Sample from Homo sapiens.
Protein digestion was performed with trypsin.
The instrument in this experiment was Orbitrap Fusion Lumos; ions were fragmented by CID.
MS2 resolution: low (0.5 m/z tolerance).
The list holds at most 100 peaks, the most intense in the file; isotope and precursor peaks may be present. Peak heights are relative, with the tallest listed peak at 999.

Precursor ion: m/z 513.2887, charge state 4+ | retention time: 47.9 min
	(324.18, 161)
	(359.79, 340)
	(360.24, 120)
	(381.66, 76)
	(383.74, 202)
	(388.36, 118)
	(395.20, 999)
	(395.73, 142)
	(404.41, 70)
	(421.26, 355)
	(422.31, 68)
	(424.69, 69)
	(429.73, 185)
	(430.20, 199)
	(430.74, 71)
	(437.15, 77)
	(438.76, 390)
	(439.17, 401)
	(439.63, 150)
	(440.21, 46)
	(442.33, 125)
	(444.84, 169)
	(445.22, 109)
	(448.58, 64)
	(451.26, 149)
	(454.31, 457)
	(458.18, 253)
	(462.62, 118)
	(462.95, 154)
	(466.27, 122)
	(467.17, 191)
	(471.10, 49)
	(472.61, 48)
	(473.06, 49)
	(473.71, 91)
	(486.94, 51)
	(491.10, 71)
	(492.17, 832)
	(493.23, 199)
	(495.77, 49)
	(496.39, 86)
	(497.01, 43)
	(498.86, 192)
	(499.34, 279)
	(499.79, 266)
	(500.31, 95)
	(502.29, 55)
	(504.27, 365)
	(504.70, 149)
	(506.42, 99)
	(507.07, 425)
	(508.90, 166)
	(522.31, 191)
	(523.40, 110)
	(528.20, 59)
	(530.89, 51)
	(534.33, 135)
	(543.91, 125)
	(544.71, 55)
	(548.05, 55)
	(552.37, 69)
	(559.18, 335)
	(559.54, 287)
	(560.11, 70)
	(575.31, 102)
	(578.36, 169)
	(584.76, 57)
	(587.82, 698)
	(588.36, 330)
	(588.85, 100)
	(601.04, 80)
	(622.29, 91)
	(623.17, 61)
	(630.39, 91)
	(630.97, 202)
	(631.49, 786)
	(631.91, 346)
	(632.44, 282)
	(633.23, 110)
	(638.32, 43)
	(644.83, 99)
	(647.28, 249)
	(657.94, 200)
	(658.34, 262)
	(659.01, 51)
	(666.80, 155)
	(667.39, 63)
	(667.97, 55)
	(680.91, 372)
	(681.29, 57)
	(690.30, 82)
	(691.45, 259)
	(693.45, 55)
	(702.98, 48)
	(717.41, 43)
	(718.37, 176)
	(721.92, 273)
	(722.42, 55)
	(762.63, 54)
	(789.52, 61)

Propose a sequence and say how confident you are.
[+304.2071]-MGPGAASGGERPNLK[+304.2071]
Probability: 0.99

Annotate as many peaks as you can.
631.49 → y9++
587.82 → y8++
438.76 → b7++
421.26 → y9+++
559.18 → y7++
647.28 → b4
718.37 → b5
451.26 → y1
789.52 → b6

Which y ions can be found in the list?
y1, y7, y8 and y9.